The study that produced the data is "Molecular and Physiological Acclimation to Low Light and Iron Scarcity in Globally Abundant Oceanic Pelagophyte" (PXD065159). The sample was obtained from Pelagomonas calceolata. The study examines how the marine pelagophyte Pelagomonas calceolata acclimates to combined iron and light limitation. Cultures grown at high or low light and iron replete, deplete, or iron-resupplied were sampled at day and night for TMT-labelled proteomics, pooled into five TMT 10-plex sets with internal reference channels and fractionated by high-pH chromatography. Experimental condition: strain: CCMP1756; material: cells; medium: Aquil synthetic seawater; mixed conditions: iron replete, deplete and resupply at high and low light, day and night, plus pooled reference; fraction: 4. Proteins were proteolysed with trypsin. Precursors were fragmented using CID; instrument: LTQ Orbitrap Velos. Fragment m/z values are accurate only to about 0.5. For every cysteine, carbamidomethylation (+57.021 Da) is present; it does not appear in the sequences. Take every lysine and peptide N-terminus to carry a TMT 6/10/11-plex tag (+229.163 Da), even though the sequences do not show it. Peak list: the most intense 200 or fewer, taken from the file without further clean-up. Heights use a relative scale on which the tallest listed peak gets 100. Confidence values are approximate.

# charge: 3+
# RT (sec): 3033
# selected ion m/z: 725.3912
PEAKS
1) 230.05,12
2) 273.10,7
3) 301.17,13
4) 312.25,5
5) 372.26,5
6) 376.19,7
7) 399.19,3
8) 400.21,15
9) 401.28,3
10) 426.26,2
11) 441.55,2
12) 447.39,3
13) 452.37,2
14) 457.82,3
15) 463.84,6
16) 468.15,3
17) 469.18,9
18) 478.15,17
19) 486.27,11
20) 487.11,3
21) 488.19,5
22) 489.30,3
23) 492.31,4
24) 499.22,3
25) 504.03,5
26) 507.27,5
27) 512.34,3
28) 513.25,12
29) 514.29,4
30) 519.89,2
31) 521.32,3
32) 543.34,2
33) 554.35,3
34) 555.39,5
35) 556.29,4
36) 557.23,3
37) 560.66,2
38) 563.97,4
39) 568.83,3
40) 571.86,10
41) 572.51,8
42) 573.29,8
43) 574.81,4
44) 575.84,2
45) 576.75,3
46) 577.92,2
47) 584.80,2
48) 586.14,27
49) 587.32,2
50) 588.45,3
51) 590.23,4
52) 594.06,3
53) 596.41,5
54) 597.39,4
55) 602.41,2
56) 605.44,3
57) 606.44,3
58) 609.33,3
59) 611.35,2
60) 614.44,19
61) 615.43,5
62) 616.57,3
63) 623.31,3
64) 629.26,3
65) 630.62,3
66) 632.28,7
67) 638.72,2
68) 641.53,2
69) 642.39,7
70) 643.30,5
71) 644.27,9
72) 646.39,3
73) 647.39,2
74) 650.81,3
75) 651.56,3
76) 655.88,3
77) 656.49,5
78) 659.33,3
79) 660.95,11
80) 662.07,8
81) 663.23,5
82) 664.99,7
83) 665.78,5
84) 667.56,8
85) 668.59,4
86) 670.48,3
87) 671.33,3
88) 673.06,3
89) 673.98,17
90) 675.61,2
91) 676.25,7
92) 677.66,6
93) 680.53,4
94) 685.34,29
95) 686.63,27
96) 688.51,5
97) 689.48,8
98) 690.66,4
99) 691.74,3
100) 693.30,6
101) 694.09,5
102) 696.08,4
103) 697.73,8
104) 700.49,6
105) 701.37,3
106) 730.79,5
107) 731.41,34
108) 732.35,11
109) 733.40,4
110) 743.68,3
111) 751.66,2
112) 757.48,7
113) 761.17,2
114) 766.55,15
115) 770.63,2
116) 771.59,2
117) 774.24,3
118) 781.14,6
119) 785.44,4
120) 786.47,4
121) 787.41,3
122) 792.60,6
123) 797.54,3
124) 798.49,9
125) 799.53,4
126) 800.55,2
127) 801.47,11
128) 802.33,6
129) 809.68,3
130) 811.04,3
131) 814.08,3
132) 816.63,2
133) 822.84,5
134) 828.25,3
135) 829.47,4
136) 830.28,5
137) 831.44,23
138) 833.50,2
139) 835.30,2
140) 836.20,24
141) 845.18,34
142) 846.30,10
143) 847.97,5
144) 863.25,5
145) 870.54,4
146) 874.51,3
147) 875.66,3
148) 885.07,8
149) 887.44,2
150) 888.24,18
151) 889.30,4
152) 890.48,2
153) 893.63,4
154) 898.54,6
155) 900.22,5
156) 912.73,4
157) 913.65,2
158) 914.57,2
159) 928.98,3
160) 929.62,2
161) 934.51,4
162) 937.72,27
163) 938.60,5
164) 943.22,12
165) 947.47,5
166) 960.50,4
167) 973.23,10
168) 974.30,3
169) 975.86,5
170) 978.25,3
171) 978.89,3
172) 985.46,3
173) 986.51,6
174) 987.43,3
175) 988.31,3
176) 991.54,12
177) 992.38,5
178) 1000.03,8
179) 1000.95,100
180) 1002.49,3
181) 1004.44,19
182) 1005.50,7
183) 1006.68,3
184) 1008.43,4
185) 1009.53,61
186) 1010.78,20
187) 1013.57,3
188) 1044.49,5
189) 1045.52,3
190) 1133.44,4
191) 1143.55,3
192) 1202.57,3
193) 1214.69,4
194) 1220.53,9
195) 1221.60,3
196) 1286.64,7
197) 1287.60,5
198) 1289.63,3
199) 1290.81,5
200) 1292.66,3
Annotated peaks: {"486.27": "y(4)", "573.29": "y(5)", "644.27": "y(6)", "731.41": "y(7)", "947.47": "y(9)", "1004.44": "y(10)", "1133.44": "y(11)", "1220.53": "y(12)", "831.44": "y(16)++", "888.24": "y(17)++", "937.72": "y(18)++", "301.17": "b(1)", "400.21": "b(2)", "513.25": "b(3)", "685.34": "b(5)", "798.49": "b(6)", "478.15": "b(7)++", "586.14": "b(9)++", "801.47": "b(14)++", "845.18": "b(15)++", "943.22": "b(17)++", "1000.95": "b(18)++", "469.18": "y(4)-NH3", "836.20": "b(15)-H2O++", "991.54": "b(18)-H2O++", "614.44": "b(4) or b(10)++", "401.28": "b(2) 13C", "487.11": "y(4) 13C", "514.29": "b(3) 13C", "732.35": "y(7) 13C", "799.53": "b(6) 13C", "1005.50": "y(10) 13C", "1221.60": "y(12) 13C"}
ID: AVLTALRSEGTDSASPVDR 99%
Calculated mass: 2173.1542 Da
Error: -1.1 ppm
Share of listed intensity explained: 40%
Backbone bonds with an ion: 15 of 18
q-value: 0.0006
Source protein: Uncharacterized protein (PECAL_2P08000, A0A8J2S8R8)
Taxon: Pelagomonas calceolata
Order taken from the database: T4-A5, T11-D12, P16-V17